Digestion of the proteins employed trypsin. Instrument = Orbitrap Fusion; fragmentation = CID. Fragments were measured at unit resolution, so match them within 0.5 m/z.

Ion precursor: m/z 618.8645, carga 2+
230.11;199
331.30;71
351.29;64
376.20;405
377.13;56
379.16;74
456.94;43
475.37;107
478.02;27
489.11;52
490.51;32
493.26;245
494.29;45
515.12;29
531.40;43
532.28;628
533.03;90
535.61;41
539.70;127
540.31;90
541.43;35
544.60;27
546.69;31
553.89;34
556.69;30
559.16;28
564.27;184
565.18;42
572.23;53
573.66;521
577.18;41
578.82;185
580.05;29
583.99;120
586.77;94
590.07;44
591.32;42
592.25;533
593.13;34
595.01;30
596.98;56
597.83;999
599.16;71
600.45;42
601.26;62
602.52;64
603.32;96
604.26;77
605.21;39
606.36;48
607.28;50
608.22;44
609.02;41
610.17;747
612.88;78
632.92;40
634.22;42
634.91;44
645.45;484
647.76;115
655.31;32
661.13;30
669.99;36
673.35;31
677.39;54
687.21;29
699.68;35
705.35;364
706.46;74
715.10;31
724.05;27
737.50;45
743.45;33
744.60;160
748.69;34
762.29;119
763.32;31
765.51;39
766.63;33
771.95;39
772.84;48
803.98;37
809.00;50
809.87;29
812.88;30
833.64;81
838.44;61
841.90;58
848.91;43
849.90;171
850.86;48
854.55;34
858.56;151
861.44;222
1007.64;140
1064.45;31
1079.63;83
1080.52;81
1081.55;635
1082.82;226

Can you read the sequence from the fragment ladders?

The precursor is at m/z 618.8645, its charge is 2+, and its neutral mass is 1235.714 Da.

y series from the C-terminal end, starting value H2O + H+ (19.018):
y1 376.20: +357.18 = K(+229.16)
y2 475.37: +99.17 = V
y3 532.28: +56.91 = G
y4 645.45: +113.17 = L/I
y5 744.60: +99.15 = V
y6 858.56: +113.96 = N
Remaining mass between the last y ion and MH+: 378.16 = C(+45.99) with the terminal +229.16

From a start of one proton (1.007), the b ions read from the N-terminal end:
b1 379.16: +378.15 = C(+45.99) with the terminal +229.16
b2 493.26: +114.10 = N
b3 592.25: +98.99 = V
b4 705.35: +113.10 = L/I
b5 762.29: +56.94 = G
b6 861.44: +99.15 = V
Between the last b ion and the whole peptide (MH+ - H2O): 357.27 = K(+229.16)

The matched sequence, [TMT6plex]-C[Methylthio]NVIGVK[TMT6plex], has a theoretical mass of 1235.714 Da. These steps cannot tell L from I.

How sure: secure
Ion assignments: 376.20 y1 +K[TMT6plex], 475.37 y2 +V, 532.28 y3 +G, 645.45 y4 +I, 744.60 y5 +V, 858.56 y6 +N, 379.16 b1 +[TMT6plex]-C[Methylthio], 493.26 b2 +N, 592.25 b3 +V, 705.35 b4 +I, 762.29 b5 +G, 861.44 b6 +V, 564.27 a3, 677.39 a4, 610.17 precursor-H2O++, 377.13 y1 isotope, 494.29 b2 isotope, 593.13 b3 isotope, 706.46 b4 isotope, 763.32 b5 isotope